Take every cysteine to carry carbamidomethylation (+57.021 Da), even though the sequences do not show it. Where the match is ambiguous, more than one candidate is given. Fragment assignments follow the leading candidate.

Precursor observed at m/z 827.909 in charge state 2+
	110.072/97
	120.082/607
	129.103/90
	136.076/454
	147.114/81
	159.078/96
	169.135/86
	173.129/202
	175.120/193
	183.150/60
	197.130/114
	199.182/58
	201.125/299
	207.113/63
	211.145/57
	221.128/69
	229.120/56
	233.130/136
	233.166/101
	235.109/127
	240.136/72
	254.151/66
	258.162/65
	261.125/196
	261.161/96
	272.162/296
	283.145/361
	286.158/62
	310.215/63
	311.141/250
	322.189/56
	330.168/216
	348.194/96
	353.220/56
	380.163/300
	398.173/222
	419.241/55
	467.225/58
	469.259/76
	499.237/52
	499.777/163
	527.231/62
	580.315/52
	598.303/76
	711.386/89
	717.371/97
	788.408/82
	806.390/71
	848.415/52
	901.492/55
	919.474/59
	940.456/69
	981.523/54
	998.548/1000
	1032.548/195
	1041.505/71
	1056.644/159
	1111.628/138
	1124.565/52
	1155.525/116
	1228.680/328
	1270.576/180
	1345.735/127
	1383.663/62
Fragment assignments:
| m/z | ion |
|---|---|
| 120.08 | Imm-F |
| 272.16 | b3 |
| 175.12 | y1 |
| 1270.58 | y10 |
| 159.08 | b2 |
| 711.39 | y5 |
| 469.26 | y3 |
| 598.30 | y4 |
| 1041.51 | y8 |
| 940.46 | y7 |
| 254.15 | b3-H2O |
| 1383.66 | y11 |
| 322.19 | y2 |
Rank 1: TGLLDNTNDIEFFR
Est. probability: 99%
Modifications: none | Molecular formula: C73H111N19O25 | Backbone bonds with an ion: 10 of 13 | From protein: Translocation protein SEC62 (SEC62, Q5AI21) | Precursor neutral mass: 1653.803 Da | Order not fixed by the main ion series: T1-G2, D5-N6, N8-D9
Probable second peptide in the scan: FYSFLPLAHIYER, 2+, precursor 828.44. Ions: b2 311.14, b3 398.17, y3 467.23, y4 580.32, y5 717.37, y6 788.41, y7 901.49, y8 998.55, y9 1111.63, y11 1345.74

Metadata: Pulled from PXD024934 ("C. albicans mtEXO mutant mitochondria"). The sample under study is from Candida albicans. Experimental condition: material: isolated mitochondria; extract: FASP trypsin digest. Digestion enzyme: trypsin. Precursors were fragmented using HCD; instrument: LTQ Orbitrap Elite.